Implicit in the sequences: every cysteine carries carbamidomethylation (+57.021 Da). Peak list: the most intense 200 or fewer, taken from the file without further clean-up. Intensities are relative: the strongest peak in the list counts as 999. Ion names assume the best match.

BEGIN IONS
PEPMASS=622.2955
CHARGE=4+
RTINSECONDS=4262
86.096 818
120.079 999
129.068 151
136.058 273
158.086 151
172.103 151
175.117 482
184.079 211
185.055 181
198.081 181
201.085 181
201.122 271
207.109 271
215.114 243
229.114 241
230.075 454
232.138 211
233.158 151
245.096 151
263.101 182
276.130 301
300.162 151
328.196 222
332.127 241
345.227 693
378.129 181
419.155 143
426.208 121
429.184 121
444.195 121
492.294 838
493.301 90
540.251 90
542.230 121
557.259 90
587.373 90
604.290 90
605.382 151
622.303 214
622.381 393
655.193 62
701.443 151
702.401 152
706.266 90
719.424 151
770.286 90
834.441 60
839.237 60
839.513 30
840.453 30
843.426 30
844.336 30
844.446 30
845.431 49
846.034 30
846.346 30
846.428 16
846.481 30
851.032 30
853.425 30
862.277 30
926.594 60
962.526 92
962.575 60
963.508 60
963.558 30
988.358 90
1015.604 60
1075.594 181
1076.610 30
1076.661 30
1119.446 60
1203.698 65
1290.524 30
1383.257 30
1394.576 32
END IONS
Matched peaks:
  175.117 y1
  232.138 y2
  345.227 y3
  492.294 y4
  605.382 y5
  719.424 y6
  834.441 y7
  962.526 y9
  1075.594 y10
  215.114 y2-NH3
  328.196 y3-NH3
  702.401 y6-NH3
  185.055 b2-H2O
  332.127 b3-H2O
  1119.446 b10-NH3
  1394.576 b12-NH3
  622.303 p^4+
  129.068 internal-GA
  230.075 internal-DN
  263.101 internal-FD
  276.130 internal-FQ
  378.129 internal-FDD
  86.096 imm L/I
  120.079 imm F
  493.301 y4 iso1
  1076.610 y10 iso1
Interpretation: DSFDDTNNNLFQLGADNIFLGR
P(correct): 90%
Molecular formula: C108H160N30O38; Monoisotopic mass: 2485.1510 Da; Intensity explained: 59%; Bonds covered: 9 of 21; Stretches of unproven order: D1-Q12, G14-A15

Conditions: The proteins underwent trypsin digestion.